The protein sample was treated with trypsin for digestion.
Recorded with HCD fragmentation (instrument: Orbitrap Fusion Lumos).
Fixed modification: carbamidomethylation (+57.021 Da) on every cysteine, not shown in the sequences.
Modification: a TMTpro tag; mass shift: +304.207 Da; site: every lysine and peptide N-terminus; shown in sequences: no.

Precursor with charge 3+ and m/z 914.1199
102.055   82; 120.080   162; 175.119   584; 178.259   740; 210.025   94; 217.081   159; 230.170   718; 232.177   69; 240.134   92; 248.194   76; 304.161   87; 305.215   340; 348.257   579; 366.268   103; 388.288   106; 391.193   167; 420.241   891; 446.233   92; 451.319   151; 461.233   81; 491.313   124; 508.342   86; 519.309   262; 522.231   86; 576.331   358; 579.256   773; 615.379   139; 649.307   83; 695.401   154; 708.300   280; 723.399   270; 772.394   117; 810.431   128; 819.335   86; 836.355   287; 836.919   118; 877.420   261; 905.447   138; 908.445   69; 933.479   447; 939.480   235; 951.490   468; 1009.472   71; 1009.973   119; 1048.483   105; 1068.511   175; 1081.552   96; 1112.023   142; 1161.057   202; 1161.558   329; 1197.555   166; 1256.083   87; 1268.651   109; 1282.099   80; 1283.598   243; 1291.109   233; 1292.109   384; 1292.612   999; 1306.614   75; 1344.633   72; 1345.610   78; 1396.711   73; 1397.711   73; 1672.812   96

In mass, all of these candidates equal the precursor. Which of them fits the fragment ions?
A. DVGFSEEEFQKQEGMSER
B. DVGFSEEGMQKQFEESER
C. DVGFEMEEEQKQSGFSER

A
Counting the matched b and y ions gives 25 for A, 15 for B and 10 for C.

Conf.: high
Interpreted peaks: {"Imm-E": 102.055, "Imm-F": 120.080, "y1": 175.119, "int. SE": 217.081, "y2": 304.161, "tag ion": 305.215, "y3": 391.193, "b1": 420.241, "a2": 491.313, "b2": 519.309, "y4": 522.231, "b3": 576.331, "y5": 579.256, "a4": 695.401, "y6": 708.300, "b4": 723.399, "y10(2+)": 772.394, "b5": 810.431, "y7-NH3": 819.335, "y7": 836.355, "y11(2+)": 836.919, "precursor-NH3(3+)": 908.445, "b6": 939.480, "y14(2+)": 1009.472, "y14(2+) M+1": 1009.973, "b7": 1068.511, "b13(2+)": 1081.552, "y17(2+)": 1161.057, "y17(2+) M+1": 1161.558, "b8": 1197.555, "y8": 1268.651, "b17(2+)": 1283.598, "b9": 1344.633, "y9": 1396.711, "y9 M+1": 1397.711, "y11": 1672.812}